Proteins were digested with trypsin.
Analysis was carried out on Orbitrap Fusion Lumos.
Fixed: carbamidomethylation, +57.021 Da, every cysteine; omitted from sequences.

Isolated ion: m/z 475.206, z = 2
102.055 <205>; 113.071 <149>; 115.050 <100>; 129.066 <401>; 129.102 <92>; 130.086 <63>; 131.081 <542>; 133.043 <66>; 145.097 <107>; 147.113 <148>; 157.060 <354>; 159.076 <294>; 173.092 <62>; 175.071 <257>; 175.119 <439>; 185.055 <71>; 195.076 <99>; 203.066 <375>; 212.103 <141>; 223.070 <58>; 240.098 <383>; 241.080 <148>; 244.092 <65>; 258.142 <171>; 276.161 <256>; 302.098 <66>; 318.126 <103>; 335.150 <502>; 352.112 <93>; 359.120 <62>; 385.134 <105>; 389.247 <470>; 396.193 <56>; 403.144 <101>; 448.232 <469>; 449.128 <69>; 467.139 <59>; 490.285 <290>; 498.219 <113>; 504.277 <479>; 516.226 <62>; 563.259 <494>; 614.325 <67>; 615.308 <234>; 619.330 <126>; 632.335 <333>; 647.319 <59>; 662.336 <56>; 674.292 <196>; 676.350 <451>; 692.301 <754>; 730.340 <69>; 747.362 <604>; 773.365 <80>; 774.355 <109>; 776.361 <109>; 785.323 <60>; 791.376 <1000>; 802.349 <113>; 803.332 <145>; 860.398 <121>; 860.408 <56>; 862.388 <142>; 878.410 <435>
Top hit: EQEDLCR
Confidence: 0.99
Other contenders: none
Theoretical neutral mass: 948.3971 Da; Intensity explained: 29%; Cleavages seen: 5 of 6; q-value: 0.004; Measured neutral mass: 948.397 Da; Order taken from the database: E1-Q2
Peak annotations: 175.12 -> y1 +R, 335.15 -> y2 +C, 448.23 -> y3 +L, 563.26 -> y4 +D, 692.30 -> y5 +E, 318.13 -> y2-NH3, 674.29 -> y5-H2O, 802.35 -> y6-H2O, 803.33 -> y6-NH3, 240.10 -> b2-H2O, 241.08 -> b2-NH3, 102.06 -> a1, 133.04 -> imm(C(cam))